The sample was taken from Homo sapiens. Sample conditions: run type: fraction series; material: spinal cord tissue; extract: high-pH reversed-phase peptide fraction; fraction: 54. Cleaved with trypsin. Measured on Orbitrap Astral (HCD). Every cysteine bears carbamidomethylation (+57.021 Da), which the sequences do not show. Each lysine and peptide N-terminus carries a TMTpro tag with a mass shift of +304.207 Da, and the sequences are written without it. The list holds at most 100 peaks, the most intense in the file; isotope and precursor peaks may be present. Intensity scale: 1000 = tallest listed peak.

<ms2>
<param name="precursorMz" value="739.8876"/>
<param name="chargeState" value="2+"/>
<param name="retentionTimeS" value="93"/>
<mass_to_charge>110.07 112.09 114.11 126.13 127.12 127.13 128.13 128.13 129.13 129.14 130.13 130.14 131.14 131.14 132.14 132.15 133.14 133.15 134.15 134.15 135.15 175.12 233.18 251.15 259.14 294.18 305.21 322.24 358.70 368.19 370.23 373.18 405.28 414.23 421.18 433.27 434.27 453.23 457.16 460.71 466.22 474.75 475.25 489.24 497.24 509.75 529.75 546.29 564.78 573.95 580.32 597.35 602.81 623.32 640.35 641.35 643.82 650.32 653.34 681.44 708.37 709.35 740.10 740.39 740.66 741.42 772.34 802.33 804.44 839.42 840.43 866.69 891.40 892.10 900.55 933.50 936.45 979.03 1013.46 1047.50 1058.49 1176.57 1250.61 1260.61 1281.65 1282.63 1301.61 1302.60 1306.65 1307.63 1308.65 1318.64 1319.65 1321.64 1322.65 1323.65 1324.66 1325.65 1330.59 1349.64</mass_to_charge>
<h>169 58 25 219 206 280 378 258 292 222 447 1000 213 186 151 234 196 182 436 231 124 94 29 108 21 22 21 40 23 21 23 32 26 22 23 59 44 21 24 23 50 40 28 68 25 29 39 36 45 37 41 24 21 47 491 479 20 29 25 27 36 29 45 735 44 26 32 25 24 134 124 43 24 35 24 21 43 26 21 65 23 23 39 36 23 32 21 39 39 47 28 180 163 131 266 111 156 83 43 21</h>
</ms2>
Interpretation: QYQDHLNTR
How sure: very likely, 90%
Close rivals: none close
Modified residues: only the fixed ones
Formula: C57[13C]7H100N18[15N]2O20
Calculated mass: 1477.7598 Da
Error: +0.6 ppm
Backbone bonds with an ion: 3 of 8
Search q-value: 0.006
Protein: Spectrin beta chain, erythrocytic (SPTB, P11277)
Taxon: Homo sapiens
Order not fixed by the main ion series: Y2-D4, H5-T8
Ion assignments:
y1: 175.12
y5: 640.35
b1: 433.27
b4: 839.42
y2-NH3: 259.14
y3-NH3: 373.18
y5-NH3: 623.32
b8-H2O^2: 643.82
a1: 405.28
immonium H: 110.07
immonium R-NH3: 112.09
intact tag: 305.21
reporter ion: 126.13
reporter ion: 127.12
reporter ion: 127.13
reporter ion: 128.13
reporter ion: 128.13
reporter ion: 129.13
reporter ion: 129.14
reporter ion: 130.13
reporter ion: 130.14
reporter ion: 131.14
reporter ion: 131.14
reporter ion: 132.14
reporter ion: 132.15
reporter ion: 133.14
reporter ion: 133.15
reporter ion: 134.15
reporter ion: 134.15
reporter ion: 135.15
b4 13C: 840.43